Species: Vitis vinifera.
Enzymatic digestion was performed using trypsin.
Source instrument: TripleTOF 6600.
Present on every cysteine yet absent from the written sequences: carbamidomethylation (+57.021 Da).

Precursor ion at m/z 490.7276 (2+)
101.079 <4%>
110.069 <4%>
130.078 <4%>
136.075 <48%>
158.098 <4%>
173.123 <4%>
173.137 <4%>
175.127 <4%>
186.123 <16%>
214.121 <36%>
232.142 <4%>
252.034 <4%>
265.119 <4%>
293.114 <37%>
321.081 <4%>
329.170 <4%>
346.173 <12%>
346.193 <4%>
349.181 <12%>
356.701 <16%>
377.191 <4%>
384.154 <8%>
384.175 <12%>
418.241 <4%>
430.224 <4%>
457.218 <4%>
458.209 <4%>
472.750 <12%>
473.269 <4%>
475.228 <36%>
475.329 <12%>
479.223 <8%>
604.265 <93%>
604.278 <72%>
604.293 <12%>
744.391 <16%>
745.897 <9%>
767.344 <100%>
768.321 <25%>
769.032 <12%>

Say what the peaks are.
imm. Y at 136.075 | y1-NH3 at 158.098 | y1 at 175.127 | a3 at 186.123 | b3 at 214.121 | y2 at 232.142 | internal-YE-CO at 265.119 | internal-YE at 293.114 | y3-NH3 at 329.170 | y3 at 346.193 | b4 at 377.191 | y6++ at 384.175 | y4-H2O at 457.218 | y4-NH3 at 458.209 | y4 at 475.228 | y5 at 604.265 | y6 at 767.344

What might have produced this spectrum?
GGVYEENGR
Assignment confidence: 99%